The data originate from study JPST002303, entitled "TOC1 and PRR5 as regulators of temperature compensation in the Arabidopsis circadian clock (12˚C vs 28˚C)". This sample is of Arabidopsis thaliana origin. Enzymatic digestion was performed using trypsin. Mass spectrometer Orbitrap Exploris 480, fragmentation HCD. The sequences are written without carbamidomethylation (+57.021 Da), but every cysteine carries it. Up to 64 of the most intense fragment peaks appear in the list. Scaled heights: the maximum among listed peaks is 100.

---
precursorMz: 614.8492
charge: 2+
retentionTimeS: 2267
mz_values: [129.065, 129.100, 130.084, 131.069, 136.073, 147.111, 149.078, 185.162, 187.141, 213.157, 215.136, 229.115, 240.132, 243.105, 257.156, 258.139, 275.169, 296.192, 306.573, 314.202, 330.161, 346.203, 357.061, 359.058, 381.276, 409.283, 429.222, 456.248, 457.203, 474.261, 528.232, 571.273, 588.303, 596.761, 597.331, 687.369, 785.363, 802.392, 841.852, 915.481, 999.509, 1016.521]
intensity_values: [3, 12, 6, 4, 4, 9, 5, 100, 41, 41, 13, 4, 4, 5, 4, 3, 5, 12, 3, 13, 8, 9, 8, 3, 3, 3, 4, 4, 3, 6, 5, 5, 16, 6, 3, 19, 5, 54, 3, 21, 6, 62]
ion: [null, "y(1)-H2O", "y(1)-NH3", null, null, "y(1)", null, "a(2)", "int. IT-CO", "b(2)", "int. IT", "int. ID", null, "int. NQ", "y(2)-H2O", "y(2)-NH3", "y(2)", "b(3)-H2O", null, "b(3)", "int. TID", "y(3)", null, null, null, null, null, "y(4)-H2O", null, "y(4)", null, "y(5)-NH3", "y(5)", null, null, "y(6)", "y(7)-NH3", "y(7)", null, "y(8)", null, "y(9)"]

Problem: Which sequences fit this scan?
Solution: VITIDVNQAQK
P(correct): 99%
Alternatives: none found

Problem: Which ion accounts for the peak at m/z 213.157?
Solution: What appears at m/z 213.157 is b(2), namely the first 2 residues (VI), charge 1+.

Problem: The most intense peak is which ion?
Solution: m/z 185.162 is labelled a(2), which refers to the first 2 residues (VI), charge 1+, minus CO.

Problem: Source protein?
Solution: Rhodanese-like domain-containing protein 17 (STR17, F4IPI4), residues 32 to 42 (not unique: other genes encoding it, 2).